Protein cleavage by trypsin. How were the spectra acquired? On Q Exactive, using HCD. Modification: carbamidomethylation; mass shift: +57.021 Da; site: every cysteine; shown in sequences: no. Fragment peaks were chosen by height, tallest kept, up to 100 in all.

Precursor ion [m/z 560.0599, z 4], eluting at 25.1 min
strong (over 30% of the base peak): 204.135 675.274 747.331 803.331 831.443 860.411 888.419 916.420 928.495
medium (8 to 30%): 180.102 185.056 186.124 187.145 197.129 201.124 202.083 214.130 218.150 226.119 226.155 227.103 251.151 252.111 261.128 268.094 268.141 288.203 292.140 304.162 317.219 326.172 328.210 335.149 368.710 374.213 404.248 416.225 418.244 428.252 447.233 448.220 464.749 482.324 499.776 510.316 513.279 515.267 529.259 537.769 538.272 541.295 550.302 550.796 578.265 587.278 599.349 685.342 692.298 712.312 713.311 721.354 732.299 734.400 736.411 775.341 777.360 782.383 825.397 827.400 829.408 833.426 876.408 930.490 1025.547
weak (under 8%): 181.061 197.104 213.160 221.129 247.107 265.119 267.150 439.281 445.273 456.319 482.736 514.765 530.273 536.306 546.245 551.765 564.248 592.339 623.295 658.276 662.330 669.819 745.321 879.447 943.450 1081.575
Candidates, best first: {"GRPKAPQ(+0.98)VYTIPPPKEQMAK": "98%"}
Mods: deamidation on Q7
Theoretical neutral mass: 2236.2038 Da
Error: +3.0 ppm
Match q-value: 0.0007
Marked peaks: y2 (218.150) | y7 (831.443) | y7(2+) (416.225) | y8 (928.495) | y8(2+) (464.749) | y9 (1025.547) | y9(2+) (513.279) | b2 (214.130) | b4 (439.281) | b5 (510.316) | b7 (736.411) | b7(2+) (368.710) | b8(2+) (418.244) | b9(2+) (499.776) | b10(2+) (550.302) | y2-NH3 (201.124) | b2-NH3 (197.104) | b10-H2O (1081.575) | b10-H2O(2+) (541.295) | a5 (482.324) | int(PQ(+0.98)V) (326.172)